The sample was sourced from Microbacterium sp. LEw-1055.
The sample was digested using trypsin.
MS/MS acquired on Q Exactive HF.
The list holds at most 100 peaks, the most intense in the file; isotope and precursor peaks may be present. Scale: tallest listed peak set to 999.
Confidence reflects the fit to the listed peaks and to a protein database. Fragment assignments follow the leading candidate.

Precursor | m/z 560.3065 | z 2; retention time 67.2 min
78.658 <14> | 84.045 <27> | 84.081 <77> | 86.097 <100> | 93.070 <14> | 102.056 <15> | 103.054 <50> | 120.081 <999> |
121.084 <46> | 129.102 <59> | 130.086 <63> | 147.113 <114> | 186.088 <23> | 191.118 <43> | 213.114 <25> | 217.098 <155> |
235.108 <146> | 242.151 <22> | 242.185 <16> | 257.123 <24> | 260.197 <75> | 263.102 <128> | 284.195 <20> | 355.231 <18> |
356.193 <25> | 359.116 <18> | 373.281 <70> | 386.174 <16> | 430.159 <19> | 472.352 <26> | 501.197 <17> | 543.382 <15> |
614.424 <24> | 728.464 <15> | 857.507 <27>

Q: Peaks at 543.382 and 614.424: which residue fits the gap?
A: Gap of 71.042 observed, consistent with residue mass 71.037 for alanine (A).

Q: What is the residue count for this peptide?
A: Residues: 10.

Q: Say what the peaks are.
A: 120.081 = immonium F, 235.108 = a2, 263.102 = b2, 147.113 = y1, 86.097 = immonium L/I, 84.081 = immonium K-NH3, 260.197 = y2, 373.281 = y3, 130.086 = y1-NH3, 129.102 = y1-H2O, 121.084 = immonium F M+1, 857.507 = y8, 84.045 = immonium E-H2O, 472.352 = y4, 356.193 = int(NAAV), 257.123 = int(NAA), 614.424 = y6, 186.088 = int(NA), 242.151 = int(AAV), 284.195 = int(AVI), 430.159 = int(DENA), 355.231 = int(AAVI), 242.185 = y2-H2O, 543.382 = y5, 728.464 = y7, 102.056 = immonium E

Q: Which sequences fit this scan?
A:
- FDENAAVILK (confidence 0.99)

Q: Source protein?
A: Large ribosomal subunit protein uL14 (rplN, A0A147EWC1, Microbacterium testaceum), residues 79 to 88 (other genes whose proteins hold it: 1).